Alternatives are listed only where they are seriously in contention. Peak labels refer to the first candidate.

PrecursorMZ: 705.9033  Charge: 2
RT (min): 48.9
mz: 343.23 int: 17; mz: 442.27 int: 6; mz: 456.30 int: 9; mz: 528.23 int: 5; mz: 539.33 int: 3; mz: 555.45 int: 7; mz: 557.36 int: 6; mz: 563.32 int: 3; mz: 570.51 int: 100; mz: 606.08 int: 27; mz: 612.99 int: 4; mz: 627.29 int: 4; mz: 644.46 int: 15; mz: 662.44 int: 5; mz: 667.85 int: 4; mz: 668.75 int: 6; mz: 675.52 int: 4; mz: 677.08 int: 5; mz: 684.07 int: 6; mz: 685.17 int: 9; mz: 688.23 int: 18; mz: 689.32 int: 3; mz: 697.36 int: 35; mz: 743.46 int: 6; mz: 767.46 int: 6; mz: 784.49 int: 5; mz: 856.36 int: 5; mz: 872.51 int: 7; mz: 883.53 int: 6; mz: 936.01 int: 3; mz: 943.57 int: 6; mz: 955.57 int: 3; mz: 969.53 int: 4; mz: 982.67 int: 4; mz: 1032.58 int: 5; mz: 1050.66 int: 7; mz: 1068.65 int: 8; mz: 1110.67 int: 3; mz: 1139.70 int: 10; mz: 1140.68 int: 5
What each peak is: 343.23 -> y3; 456.30 -> y4; 557.36 -> y5; 644.46 -> y6; 743.46 -> y7; 872.51 -> y8; 943.57 -> y9; 1139.70 -> y11; 570.51 -> y11++; 606.08 -> y12++; 662.44 -> y13++; 767.46 -> b8; 955.57 -> b10; 1068.65 -> b11; 627.29 -> y6-NH3; 1050.66 -> b11-H2O; 697.36 -> parent-H2O++; 1140.68 -> y11 isotope
What it could be:
* SLAPVAEVSTLPAR, almost certain, 99%
PTMs: none
Elemental formula: C62H107N17O20
Monoisotopic mass: 1409.7878 Da
Error: +3.0 ppm
Explained intensity: 70%
Backbone bonds with an ion: 10 of 13
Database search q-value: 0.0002
Protein's organism: Acidithiobacillus caldus
Precursor neutral mass: 1409.792 Da
Residues whose order the peaks leave open: P4-V5, P12-R14

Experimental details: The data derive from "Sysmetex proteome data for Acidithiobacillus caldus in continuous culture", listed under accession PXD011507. The biological material was derived from Acidithiobacillus caldus. Reference proteome of the acidophilic sulfur-oxidising bacterium Acidithiobacillus caldus grown axenically in continuous culture, part of a biomining project studying planktonic and biofilm cells of single and mixed acidophile cultures on chalcopyrite. Sample details: strain: DSM 8584; genome: GCF_000175575.2; setting: axenic continuous culture, 38 °C; medium: Mackintosh basal salt medium with 5 mM potassium tetrathionate, pH 2.0. The peptides come from proteins digested with trypsin. Run on LTQ Orbitrap Elite, fragmented with CID. Low-resolution MS/MS; allow 0.5 m/z on fragment masses.